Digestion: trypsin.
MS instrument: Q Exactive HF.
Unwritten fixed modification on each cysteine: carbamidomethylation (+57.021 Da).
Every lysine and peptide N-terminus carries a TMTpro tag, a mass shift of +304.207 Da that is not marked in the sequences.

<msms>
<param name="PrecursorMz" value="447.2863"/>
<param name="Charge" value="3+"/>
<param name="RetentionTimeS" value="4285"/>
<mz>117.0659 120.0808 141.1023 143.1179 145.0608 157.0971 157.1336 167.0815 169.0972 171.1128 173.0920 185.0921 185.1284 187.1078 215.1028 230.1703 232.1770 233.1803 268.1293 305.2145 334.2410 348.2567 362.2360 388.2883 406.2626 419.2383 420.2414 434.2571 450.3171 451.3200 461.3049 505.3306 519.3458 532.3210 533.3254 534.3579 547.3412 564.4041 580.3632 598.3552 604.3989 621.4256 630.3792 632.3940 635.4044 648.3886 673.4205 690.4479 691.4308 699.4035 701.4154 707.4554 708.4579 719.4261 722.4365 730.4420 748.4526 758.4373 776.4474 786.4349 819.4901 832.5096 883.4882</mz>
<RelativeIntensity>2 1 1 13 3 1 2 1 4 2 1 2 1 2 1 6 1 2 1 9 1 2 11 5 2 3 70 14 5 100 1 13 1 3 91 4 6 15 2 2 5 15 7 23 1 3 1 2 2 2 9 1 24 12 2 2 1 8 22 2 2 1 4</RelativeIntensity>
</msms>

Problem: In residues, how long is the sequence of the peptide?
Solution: Peptide length = 7 residues.

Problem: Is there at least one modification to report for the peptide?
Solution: Nope.

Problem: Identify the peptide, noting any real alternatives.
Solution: DIVSGLK
Assignment confidence: near certain, 99%
Not ruled out: none

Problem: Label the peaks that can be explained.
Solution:
m/z 451.32: y(1)
m/z 564.40: y(2)
m/z 621.43: y(3)
m/z 708.46: y(4)
m/z 420.24: b(1)
m/z 533.33: b(2)
m/z 632.39: b(3)
m/z 719.43: b(4)
m/z 776.45: b(5)
m/z 690.45: y(4)-H2O
m/z 691.43: y(4)-NH3
m/z 701.42: b(4)-H2O
m/z 758.44: b(5)-H2O
m/z 505.33: a(2)
m/z 604.40: a(3)
m/z 748.45: a(5)
m/z 117.07: SG-CO internal
m/z 143.12: GL-CO internal
m/z 145.06: SG internal
m/z 169.10: VS-H2O internal
m/z 171.11: GL internal
m/z 187.11: VS internal
m/z 305.21: whole tag

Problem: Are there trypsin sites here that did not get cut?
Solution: The peptide contains none.

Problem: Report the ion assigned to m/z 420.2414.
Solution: mz=420.2414; ion=b(1); description=the first residue (D), charge 1+

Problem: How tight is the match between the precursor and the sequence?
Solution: The calculated m/z is 447.2862, so the error is +0.2 ppm.